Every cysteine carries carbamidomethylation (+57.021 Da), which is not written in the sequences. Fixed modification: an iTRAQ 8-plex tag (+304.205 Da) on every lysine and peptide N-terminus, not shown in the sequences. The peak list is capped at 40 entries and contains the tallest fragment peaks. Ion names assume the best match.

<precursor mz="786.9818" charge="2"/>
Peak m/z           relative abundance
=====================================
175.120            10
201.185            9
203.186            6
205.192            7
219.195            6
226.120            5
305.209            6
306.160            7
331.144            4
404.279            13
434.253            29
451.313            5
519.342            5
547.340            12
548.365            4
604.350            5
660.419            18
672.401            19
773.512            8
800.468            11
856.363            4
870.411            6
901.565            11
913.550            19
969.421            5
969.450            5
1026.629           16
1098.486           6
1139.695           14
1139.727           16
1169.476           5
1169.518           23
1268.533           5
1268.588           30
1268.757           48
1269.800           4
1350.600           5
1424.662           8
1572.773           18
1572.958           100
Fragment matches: 175.120 y1 +R; 672.401 y6; 800.468 y7 +Q; 913.550 y8 +L; 1026.629 y9 +L; 1139.727 y10 +L; 434.253 b1 +E; 547.340 b2 +L; 660.419 b3 +L; 773.512 b4 +L; 901.565 b5 +Q; 519.342 a2; 1572.958 precursor
Candidates: {"ELLLQPVTISR": 0.99}
Chemical formula: C64[13C]7H125N18[15N]O20
Theoretical neutral mass: 1571.9553 Da
Matched intensity: 51%
Bonds covered: 6 of 10
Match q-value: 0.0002
Protein match: Actin-related protein 2/3 complex subunit 4 (Arpc4, P59999)
Location: 45-55
Species: Mus musculus
Residues whose order the peaks leave open: P6-S10

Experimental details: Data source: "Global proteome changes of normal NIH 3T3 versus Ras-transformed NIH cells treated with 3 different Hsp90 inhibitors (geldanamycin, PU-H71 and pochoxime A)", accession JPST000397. Material from Mus musculus was analysed. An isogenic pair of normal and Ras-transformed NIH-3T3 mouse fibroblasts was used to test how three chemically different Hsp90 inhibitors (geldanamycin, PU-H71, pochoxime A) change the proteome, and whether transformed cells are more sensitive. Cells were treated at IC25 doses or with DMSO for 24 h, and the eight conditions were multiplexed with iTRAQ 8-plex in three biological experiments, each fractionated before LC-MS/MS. Recorded for this sample: material: cultured fibroblast cells; time: 24 h treatment; medium: DMEM with 10% fetal bovine serum; mixed in run: normal NIH-3T3 and Ras-transformed NIH-3T3 cells treated with vehicle (DMSO), geldanamycin, PU-H71 or pochoxime A. The digesting enzyme was trypsin. Instrument for these spectra: TripleTOF 5600.